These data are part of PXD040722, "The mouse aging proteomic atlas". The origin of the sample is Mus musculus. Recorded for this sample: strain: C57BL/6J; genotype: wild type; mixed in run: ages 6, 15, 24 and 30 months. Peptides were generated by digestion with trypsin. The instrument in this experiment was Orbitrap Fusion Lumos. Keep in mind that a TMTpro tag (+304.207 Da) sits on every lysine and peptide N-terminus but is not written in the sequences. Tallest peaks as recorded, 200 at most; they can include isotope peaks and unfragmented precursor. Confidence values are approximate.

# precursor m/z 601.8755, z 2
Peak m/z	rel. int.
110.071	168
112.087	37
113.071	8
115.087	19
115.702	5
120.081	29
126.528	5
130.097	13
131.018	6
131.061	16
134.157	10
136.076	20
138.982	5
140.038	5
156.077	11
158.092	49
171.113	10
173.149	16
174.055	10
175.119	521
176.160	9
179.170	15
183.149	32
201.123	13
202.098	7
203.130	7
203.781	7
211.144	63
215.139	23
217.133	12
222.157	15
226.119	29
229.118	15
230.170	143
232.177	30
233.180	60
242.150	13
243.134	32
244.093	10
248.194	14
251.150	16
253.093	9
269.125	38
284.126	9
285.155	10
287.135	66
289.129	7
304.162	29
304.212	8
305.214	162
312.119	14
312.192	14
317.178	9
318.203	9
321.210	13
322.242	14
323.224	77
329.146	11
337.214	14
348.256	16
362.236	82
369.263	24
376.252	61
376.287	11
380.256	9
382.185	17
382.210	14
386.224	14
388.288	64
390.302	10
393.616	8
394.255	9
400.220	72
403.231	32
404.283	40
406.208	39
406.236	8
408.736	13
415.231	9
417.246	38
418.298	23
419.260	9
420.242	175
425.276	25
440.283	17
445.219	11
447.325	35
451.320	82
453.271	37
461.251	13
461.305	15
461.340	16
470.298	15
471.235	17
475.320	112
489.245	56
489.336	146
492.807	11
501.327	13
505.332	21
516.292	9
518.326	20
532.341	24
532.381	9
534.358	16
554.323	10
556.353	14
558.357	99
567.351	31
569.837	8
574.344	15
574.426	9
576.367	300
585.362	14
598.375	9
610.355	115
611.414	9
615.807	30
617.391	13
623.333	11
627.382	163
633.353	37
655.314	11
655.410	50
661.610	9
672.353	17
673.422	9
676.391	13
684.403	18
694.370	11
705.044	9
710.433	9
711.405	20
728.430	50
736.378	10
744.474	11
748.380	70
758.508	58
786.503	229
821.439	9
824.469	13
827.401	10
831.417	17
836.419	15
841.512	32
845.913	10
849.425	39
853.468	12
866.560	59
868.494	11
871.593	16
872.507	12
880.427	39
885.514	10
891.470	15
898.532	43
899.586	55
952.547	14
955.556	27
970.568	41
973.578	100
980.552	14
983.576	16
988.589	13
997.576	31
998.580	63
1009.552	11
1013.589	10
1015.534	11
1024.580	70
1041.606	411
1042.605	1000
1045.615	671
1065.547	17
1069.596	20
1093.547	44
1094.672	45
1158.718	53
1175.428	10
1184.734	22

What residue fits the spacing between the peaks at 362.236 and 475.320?
That is a gap of 113.084, so it matches leucine or isoleucine (L/I) (residue mass 113.084).

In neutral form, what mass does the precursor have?
1201.736 Da, obtained as 2 × (m/z − 1.00728).

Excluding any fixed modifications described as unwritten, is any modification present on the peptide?
No modifications to list.

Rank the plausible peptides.
GITPLLER (confident)

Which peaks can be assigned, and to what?
y1 at 175.119; y2 at 304.162; y3 at 417.246; y5 at 627.382; y6 at 728.430; y7 at 841.512; b1 at 362.236; b2 at 475.320; b3 at 576.367; b4 at 673.422; b5 at 786.503; b6 at 899.586; y1-NH3 at 158.092; y2-NH3 at 287.135; y3-NH3 at 400.220; y5-NH3 at 610.355; y6-NH3 at 711.405; b3-H2O at 558.357; b4-H2O at 655.410; a2 at 447.325; a5 at 758.508; a6 at 871.593; internal-ITP at 312.192; internal-ITPL at 425.276; internal-PLLE at 453.271; imm. R-NH3 at 112.087; intact tag at 305.214; reporter ion at 134.157

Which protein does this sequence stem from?
Pre-mRNA-processing-splicing factor 8 (Prpf8, Q99PV0), residues 643 to 650.